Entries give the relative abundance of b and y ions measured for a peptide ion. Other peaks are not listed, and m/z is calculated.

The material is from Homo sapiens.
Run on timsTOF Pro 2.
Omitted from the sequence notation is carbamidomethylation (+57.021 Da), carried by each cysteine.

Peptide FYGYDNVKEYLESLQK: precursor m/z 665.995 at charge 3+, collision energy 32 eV
- (925.436, 100) [b15++]
- (924.954, 51) [y15++]
- (880.477, 43) [y7]
- (843.423, 93) [y14++]
- (814.912, 22) [y13++]
- (733.380, 46) [y12++]
- (675.867, 56) [y11++]
- (604.330, 42) [y5]
- (475.287, 59) [y4]
- (311.139, 33) [b2]

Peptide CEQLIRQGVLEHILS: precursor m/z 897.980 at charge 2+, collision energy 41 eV
- (1326.683, 59) [b11]
- (1197.641, 49) [b10]
- (1084.557, 64) [b9]
- (995.552, 100) [y9]
- (867.493, 65) [y8]
- (800.408, 96) [b6]
- (711.404, 62) [y6]
- (644.307, 69) [b5]
- (598.320, 44) [y5]
- (531.223, 87) [b4]
- (469.277, 49) [y4]
- (418.139, 45) [b3]

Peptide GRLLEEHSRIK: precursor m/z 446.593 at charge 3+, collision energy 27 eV
- (898.474, 93) [y7]
- (835.442, 61) [b7]
- (769.432, 100) [y6]
- (698.383, 33) [b6]
- (640.389, 58) [y5]
- (569.341, 60) [b5]
- (539.791, 70) [b9++]
- (506.283, 44) [y8++]
- (503.330, 81) [y4]
- (461.741, 67) [b8++]
- (449.741, 18) [y7++]
- (440.298, 45) [b4]
- (418.225, 82) [b7++]
- (416.298, 41) [y3]
- (385.219, 94) [y6++]
- (327.214, 50) [b3]
- (320.698, 80) [y5++]

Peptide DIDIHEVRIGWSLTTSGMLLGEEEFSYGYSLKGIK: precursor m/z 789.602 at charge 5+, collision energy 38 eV
- (1262.678, 14) [y11]
- (1119.583, 46) [b20++]
- (1115.609, 56) [y10]
- (1063.041, 57) [b19++]
- (1006.499, 67) [b18++]
- (967.001, 53) [y17++]
- (940.979, 82) [b17++]
- (868.952, 26) [b15++]
- (865.514, 45) [y8]
- (853.917, 100) [y15++]
- (825.406, 28) [y14++]
- (818.428, 21) [b14++]
- (808.493, 40) [y7]
- (767.904, 49) [b13++]
- (760.885, 50) [y13++]
- (723.331, 36) [b6]
- (696.364, 75) [y12++]
- (667.846, 91) [b11++]
- (645.429, 14) [y6]
- (445.313, 38) [y4]
- (344.145, 70) [b3]
- (229.118, 60) [b2]

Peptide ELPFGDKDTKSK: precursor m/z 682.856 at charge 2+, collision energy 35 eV
- (1131.568, 39) [b10]
- (1122.579, 36) [y10]
- (1025.526, 17) [y9]
- (878.458, 63) [y8]
- (706.409, 57) [y6]
- (578.314, 83) [y5]
- (234.145, 100) [y2]

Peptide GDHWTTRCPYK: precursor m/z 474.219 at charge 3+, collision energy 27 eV
- (1014.421, 34) [b8]
- (925.456, 32) [y7]
- (854.390, 45) [b7]
- (624.801, 58) [y9++]
- (597.242, 38) [b5]
- (556.271, 100) [y8++]
- (556.241, 95) [b9++]
- (507.714, 44) [b8++]
- (463.232, 72) [y7++]
- (427.699, 12) [b7++]
- (310.176, 32) [y2]
- (310.115, 67) [b3]

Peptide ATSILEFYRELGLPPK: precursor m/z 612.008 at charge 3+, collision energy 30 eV
- (909.552, 41) [y8]
- (831.467, 86) [y14++]
- (795.930, 62) [b14++]
- (787.951, 76) [y13++]
- (762.403, 88) [b7]
- (753.451, 36) [y7]
- (731.409, 91) [y12++]
- (674.867, 17) [y11++]
- (610.345, 100) [y10++]
- (536.811, 74) [y9++]
- (486.292, 70) [b5]
- (454.302, 48) [y4]
- (373.208, 79) [b4]
- (341.218, 80) [y3]

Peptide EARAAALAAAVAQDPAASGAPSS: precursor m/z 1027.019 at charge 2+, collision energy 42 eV
- (1309.686, 39) [b14]
- (1194.659, 66) [b13]
- (1157.543, 34) [y13]
- (995.563, 23) [b11]
- (987.438, 18) [y11]
- (896.495, 15) [b10]
- (859.379, 63) [y10]
- (825.458, 65) [b9]
- (744.352, 37) [y9]
- (576.262, 100) [y7]
- (505.225, 69) [y6]

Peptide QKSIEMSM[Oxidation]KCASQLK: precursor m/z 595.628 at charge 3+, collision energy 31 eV
- (828.910, 15) [y14++]
- (819.886, 38) [b14++]
- (804.392, 20) [b7]
- (764.862, 20) [y13++]
- (763.344, 100) [b13++]
- (721.346, 4) [y12++]
- (717.360, 27) [b6]
- (655.799, 28) [b11++]
- (620.280, 62) [b10++]
- (476.217, 33) [b8++]
- (260.197, 20) [y2]